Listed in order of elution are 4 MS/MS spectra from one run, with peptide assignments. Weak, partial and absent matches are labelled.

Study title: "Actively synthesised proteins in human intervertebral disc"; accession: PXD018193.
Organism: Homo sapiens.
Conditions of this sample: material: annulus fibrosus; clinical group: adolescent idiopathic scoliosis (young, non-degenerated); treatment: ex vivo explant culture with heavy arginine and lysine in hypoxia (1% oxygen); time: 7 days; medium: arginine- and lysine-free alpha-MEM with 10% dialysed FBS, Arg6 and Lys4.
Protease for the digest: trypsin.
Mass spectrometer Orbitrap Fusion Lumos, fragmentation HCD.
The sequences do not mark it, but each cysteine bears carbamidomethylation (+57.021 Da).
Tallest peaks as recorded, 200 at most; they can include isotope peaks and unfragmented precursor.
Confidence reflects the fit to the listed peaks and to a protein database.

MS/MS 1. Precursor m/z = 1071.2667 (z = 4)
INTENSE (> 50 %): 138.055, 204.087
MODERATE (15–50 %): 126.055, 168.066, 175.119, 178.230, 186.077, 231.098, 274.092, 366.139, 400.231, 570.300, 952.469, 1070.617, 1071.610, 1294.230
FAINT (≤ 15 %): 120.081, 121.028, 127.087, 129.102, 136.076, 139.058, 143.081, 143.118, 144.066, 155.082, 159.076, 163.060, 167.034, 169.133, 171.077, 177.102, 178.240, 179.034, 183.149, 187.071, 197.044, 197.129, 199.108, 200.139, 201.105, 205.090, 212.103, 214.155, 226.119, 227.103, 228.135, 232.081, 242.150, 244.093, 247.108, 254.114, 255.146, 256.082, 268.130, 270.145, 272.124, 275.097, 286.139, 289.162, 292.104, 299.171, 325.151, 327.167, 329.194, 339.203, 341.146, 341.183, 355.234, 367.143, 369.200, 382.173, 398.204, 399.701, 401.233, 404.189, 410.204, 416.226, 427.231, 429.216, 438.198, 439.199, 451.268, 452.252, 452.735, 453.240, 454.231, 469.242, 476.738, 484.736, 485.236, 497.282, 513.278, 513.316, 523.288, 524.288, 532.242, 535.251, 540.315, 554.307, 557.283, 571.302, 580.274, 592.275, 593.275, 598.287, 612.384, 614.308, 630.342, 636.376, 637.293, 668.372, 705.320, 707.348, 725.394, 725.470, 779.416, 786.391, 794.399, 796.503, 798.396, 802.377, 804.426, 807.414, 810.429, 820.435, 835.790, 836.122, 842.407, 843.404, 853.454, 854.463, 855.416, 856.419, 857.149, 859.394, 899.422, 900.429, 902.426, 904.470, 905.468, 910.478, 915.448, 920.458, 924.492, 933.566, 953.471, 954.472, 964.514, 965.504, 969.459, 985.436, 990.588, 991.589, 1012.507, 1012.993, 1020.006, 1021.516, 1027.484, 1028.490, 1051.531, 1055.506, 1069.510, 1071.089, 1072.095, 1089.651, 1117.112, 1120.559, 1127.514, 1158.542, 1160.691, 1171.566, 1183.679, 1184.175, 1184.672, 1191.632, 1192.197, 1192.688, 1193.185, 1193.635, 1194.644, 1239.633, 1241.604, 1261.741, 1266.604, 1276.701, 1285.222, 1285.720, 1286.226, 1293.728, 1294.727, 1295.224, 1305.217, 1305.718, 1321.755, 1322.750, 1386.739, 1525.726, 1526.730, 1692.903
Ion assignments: none
Ranking: unknown
Neutral mass: 4281.038 Da

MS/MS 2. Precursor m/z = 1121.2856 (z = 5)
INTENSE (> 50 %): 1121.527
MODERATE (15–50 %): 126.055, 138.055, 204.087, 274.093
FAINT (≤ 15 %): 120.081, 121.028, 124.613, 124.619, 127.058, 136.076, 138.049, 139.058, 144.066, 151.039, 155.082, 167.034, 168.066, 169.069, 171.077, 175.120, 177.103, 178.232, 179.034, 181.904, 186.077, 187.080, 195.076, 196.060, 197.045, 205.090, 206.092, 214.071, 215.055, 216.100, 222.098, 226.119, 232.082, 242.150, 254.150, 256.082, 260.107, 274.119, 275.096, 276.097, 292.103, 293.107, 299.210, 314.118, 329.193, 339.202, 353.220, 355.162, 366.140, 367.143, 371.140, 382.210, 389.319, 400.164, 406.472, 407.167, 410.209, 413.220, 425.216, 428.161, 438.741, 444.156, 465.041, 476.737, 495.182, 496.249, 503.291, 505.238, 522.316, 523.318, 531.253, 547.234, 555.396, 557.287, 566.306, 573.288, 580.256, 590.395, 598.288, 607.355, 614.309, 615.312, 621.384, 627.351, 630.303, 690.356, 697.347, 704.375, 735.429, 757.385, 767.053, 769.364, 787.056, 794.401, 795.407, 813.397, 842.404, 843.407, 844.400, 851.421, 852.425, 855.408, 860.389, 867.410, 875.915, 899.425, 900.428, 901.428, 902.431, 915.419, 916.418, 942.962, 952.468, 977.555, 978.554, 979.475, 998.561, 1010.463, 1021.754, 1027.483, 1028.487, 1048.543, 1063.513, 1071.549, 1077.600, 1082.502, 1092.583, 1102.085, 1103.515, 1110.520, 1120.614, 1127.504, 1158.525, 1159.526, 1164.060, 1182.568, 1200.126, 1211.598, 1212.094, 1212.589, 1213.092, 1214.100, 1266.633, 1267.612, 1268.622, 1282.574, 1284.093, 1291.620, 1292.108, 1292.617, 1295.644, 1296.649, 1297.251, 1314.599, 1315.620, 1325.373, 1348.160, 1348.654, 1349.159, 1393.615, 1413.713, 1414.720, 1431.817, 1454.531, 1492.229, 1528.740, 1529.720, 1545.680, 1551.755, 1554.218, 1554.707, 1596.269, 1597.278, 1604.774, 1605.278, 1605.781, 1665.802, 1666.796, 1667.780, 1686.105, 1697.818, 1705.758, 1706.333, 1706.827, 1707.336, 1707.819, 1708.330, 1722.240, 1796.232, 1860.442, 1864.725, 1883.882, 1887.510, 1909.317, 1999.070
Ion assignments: 175.120 y1 +R; 522.316 y4 +PHL; 621.384 y5 +V; 735.429 y6 +N; 977.555 y8 +LE; 1092.583 y9 +D; 1266.633 y11 +SS; 1413.713 y12 +F; 1528.740 y13 +D; 1665.802 y14 +H; 1048.543 y18^2+; 1211.598 y21^2+ +PND; 1291.620 y22^2+ +C; 1348.160 y23^2+ +I; 627.351 b6; 867.410 b8-17; 138.055 ox HexNAc fragment; 144.066 ox HexNAc fragment; 168.066 ox HexNAc-2H2O; 186.077 ox HexNAc-H2O; 204.087 ox HexNAc; 366.140 ox HexHexNAc; 1604.774 Y0^2+; 1706.333 Y1^2+; 242.150 int. QI; 400.164 int. FHD; 547.234 int. FHDF; 120.081 Imm-F; 139.058 ox HexNAc fragment isotope; 169.069 ox HexNAc-2H2O isotope; 187.080 ox HexNAc-H2O isotope; 205.090 ox HexNAc isotope; 206.092 ox HexNAc 2nd isotope; 367.143 ox HexHexNAc isotope; 523.318 y4 isotope; 978.554 y8 isotope; 1212.094 y21^2+ isotope; 1212.589 y21^2+ 2nd isotope; 1213.092 y21^2+ 3rd isotope; 1348.654 y23^2+ isotope; 1349.159 y23^2+ 2nd isotope; 1414.720 y12 isotope; 1605.278 Y0^2+ isotope; 1605.781 Y0^2+ 2nd isotope; 1666.796 y14 isotope; 1706.827 Y1^2+ isotope; 1707.336 Y1^2+ 2nd isotope
Ranking:
1) INGTQICPNDLVAFHDFSSDLENVPHLR, glycosylated (about 2394 Da of glycan, composition uncertain): 0.90
Neutral mass: 5601.392 Da

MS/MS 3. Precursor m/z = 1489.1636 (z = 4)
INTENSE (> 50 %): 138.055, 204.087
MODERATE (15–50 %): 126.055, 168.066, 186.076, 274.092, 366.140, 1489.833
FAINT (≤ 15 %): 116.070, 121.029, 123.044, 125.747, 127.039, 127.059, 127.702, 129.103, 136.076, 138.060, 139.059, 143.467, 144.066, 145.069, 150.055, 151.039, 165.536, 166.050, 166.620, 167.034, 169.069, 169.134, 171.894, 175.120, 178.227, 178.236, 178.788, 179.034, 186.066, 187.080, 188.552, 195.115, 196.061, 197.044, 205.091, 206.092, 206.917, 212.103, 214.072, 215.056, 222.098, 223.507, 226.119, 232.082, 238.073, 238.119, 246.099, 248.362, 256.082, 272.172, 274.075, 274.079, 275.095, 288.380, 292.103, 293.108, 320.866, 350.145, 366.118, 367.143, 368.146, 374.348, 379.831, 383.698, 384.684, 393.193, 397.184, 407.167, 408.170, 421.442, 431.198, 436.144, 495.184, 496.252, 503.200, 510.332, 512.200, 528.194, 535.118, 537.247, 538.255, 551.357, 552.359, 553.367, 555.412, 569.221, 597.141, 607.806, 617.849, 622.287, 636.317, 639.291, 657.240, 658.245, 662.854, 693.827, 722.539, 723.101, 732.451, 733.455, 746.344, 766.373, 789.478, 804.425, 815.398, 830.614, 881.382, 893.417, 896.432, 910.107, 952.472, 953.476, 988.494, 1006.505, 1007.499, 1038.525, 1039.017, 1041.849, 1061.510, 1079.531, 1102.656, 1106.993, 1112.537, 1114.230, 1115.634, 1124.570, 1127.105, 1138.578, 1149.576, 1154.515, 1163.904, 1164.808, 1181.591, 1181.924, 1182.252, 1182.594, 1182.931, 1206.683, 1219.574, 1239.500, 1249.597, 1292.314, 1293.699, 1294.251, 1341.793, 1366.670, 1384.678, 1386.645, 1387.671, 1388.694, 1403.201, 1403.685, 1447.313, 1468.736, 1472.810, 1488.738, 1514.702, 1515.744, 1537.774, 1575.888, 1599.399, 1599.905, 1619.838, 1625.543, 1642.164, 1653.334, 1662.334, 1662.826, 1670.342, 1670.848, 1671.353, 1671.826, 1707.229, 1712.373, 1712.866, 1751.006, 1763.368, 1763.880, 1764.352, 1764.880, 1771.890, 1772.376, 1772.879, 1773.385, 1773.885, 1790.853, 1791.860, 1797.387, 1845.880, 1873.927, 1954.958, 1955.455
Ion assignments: 537.247 y5; 636.317 y6 +V; 893.417 y8 +QE; 1006.505 y9 +I; 1249.597 y11 +NE; 1386.645 y12 +H; 952.472 y16^2+; 988.494 y9-18; 138.055 ox HexNAc fragment; 144.066 ox HexNAc fragment; 168.066 ox HexNAc-2H2O; 186.076 ox HexNAc-H2O; 204.087 ox HexNAc; 274.092 ox NeuAc-H2O; 292.103 ox NeuAc; 366.140 ox HexHexNAc; 512.200 ox HexHexNAcFuc; 528.194 ox Hex2HexNAc; 657.240 ox HexHexNAcNeuAc; 1181.591 Y1^3+; 1670.342 Y0^2+; 1771.890 Y1^2+; 212.103 int. PN; 397.184 int. PNNA; 139.059 ox HexNAc fragment isotope; 145.069 ox HexNAc fragment isotope; 169.069 ox HexNAc-2H2O isotope; 187.080 ox HexNAc-H2O isotope; 205.091 ox HexNAc isotope; 206.092 ox HexNAc 2nd isotope; 275.095 ox NeuAc-H2O isotope; 293.108 ox NeuAc isotope; 367.143 ox HexHexNAc isotope; 368.146 ox HexHexNAc 2nd isotope; 538.255 y5 isotope; 658.245 ox HexHexNAcNeuAc isotope; 1181.924 Y1^3+ isotope; 1182.252 Y1^3+ 2nd isotope; 1182.594 Y1^3+ 3rd isotope; 1670.848 Y0^2+ isotope; 1671.353 Y0^2+ 2nd isotope
Ranking:
1) VPNNALEGLENLTALYLQHNEIQEVGSSMR carrying about 2612 Da of N-glycan of unsettled composition, taking the precursor as the M+2 isotope peak: 0.90
Neutral mass: 5952.625 Da

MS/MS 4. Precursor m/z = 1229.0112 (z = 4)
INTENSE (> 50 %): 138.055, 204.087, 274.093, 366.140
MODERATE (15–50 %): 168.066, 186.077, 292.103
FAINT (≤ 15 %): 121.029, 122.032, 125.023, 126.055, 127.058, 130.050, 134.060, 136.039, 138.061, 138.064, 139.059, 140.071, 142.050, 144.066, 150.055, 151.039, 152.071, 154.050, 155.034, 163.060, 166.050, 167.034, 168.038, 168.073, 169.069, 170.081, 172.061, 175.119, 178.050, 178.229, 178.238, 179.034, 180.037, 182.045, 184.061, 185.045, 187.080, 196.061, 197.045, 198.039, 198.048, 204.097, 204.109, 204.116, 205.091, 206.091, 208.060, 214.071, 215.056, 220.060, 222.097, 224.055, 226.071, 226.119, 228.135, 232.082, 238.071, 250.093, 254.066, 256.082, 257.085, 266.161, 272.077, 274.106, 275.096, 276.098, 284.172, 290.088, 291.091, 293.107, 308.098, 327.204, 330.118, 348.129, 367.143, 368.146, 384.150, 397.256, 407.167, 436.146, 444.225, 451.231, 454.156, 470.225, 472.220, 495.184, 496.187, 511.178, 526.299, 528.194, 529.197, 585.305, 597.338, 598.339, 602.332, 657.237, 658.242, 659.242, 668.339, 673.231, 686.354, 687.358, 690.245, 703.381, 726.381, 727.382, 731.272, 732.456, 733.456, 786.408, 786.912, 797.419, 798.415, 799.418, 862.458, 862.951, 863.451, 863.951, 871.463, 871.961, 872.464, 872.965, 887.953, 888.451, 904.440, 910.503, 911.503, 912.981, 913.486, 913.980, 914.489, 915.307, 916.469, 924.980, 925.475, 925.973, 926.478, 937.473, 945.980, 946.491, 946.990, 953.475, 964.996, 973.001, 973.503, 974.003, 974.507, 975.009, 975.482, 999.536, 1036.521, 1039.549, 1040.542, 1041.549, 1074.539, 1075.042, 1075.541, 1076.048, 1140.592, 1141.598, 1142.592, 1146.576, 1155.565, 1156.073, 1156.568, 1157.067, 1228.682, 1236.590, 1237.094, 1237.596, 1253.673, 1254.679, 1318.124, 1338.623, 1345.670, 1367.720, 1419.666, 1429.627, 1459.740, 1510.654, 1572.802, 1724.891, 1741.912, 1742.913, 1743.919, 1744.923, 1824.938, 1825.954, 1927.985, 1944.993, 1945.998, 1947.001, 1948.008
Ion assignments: 284.172 y2 +HK; 726.381 y6; 797.419 y7 +A; 910.503 y8 +L; 1039.549 y9 +E; 1140.592 y10 +T; 266.161 y2-18; 138.055 ox HexNAc fragment; 144.066 ox HexNAc fragment; 168.066 ox HexNAc-2H2O; 186.077 ox HexNAc-H2O; 204.087 ox HexNAc; 274.093 ox NeuAc-H2O; 292.103 ox NeuAc; 366.140 ox HexHexNAc; 528.194 ox Hex2HexNAc; 657.237 ox HexHexNAcNeuAc; 871.463 Y0^2+; 973.001 Y1^2+; 1074.539 Y2^2+; 1741.912 Y0; 1944.993 Y1; 228.135 int. NL; 451.231 int. AEIH; 139.059 ox HexNAc fragment isotope; 169.069 ox HexNAc-2H2O isotope; 187.080 ox HexNAc-H2O isotope; 275.096 ox NeuAc-H2O isotope; 276.098 ox NeuAc-H2O 2nd isotope; 293.107 ox NeuAc isotope; 367.143 ox HexHexNAc isotope; 368.146 ox HexHexNAc 2nd isotope; 529.197 ox Hex2HexNAc isotope; 658.242 ox HexHexNAcNeuAc isotope; 659.242 ox HexHexNAcNeuAc 2nd isotope; 727.382 y6 isotope; 798.415 y7 isotope; 799.418 y7 2nd isotope; 871.961 Y0^2+ isotope; 872.464 Y0^2+ 2nd isotope; 872.965 Y0^2+ 3rd isotope; 911.503 y8 isotope; 973.503 Y1^2+ isotope; 974.003 Y1^2+ 2nd isotope; 974.507 Y1^2+ 3rd isotope; 1075.042 Y2^2+ isotope; 1075.541 Y2^2+ 2nd isotope; 1076.048 Y2^2+ 3rd isotope; 1141.598 y10 isotope; 1142.592 y10 2nd isotope; 1742.913 Y0 isotope; 1743.919 Y0 2nd isotope; 1744.923 Y0 3rd isotope; 1945.998 Y1 isotope; 1947.001 Y1 2nd isotope; 1948.008 Y1 3rd isotope
Ranking:
1) GLGFNLTELAEAEIHK carrying about 3171 Da of N-glycan of unsettled composition: 0.90
Neutral mass: 4912.016 Da